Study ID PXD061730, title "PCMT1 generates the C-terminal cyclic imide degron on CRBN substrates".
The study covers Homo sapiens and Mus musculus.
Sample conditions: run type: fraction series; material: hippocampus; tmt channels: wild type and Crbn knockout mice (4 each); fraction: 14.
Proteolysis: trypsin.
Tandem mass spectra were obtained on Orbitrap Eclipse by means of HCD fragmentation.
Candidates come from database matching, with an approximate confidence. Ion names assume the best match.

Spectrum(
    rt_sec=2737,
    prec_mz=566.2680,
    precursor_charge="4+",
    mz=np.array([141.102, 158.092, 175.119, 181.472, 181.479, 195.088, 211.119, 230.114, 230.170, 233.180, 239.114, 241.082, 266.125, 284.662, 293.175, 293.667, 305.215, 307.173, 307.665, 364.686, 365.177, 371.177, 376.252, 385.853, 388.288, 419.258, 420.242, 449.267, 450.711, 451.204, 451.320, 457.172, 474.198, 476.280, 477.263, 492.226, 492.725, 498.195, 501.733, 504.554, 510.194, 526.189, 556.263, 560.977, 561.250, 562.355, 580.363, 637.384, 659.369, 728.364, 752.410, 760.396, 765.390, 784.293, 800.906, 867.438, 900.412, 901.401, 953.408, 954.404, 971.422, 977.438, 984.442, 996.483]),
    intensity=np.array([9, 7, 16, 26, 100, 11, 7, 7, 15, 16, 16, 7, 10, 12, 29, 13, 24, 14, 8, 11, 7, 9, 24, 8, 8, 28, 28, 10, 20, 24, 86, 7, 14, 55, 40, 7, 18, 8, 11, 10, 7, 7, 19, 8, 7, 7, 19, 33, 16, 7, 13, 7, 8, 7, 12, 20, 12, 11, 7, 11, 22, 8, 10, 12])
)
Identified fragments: 451.320 (y1 +K[+304.2071]) | 580.363 (y2 +E) | 637.384 (y3 +G) | 752.410 (y4 +D) | 867.438 (y5 +D) | 996.483 (y6 +E) | 419.258 (b1 +[+304.2071]-N) | 476.280 (b2 +G) | 307.173 (b3++ +H) | 728.364 (b4 +D) | 364.686 (b4++) | 900.412 (b6 +GD) | 450.711 (b6++) | 562.355 (y2-H2O) | 984.442 (b7-NH3) | 492.226 (b7-H2O++) | 492.725 (b7-NH3++) | 561.250 (b8-NH3++) | 510.194 (internal HQED) | 305.215 (cleaved tag)
Proposed peptide: [+304.2071]-NGHDGDTHQEDDGEK[+304.2071]
Conf.: almost certain
Modified residues: a TMTpro tag on the N-terminus and a TMTpro tag on K15; Error: -0.6 ppm; Cleavages seen: 11 of 14; Measured neutral mass: 2261.043 Da; Order not fixed by the main ion series: G5-D6, T7-Q9